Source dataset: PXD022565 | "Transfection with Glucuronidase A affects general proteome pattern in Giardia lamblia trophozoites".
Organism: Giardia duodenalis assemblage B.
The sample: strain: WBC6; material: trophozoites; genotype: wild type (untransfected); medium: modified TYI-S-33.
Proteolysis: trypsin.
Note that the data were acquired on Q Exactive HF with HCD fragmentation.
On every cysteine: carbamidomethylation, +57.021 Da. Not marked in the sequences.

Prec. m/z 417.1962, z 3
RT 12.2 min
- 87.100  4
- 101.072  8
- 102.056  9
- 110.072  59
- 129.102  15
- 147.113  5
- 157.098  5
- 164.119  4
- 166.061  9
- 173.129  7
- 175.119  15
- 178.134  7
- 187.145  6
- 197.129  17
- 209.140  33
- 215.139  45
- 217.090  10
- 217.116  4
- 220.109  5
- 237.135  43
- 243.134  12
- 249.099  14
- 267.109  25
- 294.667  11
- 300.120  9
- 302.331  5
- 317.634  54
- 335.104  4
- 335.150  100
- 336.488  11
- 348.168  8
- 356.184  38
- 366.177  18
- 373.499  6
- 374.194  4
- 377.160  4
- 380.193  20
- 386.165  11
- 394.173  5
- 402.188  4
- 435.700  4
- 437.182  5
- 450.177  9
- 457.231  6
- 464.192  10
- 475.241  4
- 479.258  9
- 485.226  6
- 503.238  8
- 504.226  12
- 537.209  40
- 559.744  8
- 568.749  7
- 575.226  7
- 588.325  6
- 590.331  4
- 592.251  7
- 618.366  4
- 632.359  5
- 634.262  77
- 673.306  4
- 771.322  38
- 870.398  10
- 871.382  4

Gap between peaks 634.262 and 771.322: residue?
The residue matching the gap of 137.060 is histidine (H), residue mass 137.059.

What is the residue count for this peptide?
Residue count: 10.

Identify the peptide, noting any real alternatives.
LEHVHPSDCR
Assignment confidence: near certain, 99%
Other contenders: -

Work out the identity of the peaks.
102.06,imm(E)
110.07,imm(H)
175.12,y1
209.14,int(HV-CO)
215.14,a2
237.14,int(HV)
243.13,b2
249.10,int(EH-H2O)
267.11,int(EH)
300.12,int(PSD)
317.63,y5 2+
335.15,y2
336.49,y8 3+
348.17,int(EHV-H2O)
366.18,int(EHV)
374.19,int(HVH)
377.16,y6-H2O 2+
380.19,b3
386.17,y6 2+
435.70,y7 2+
450.18,y3
479.26,b4
503.24,int(EHVH)
504.23,y8 2+
537.21,y4
559.74,y9-H2O 2+
568.75,y9 2+
634.26,y5
771.32,y6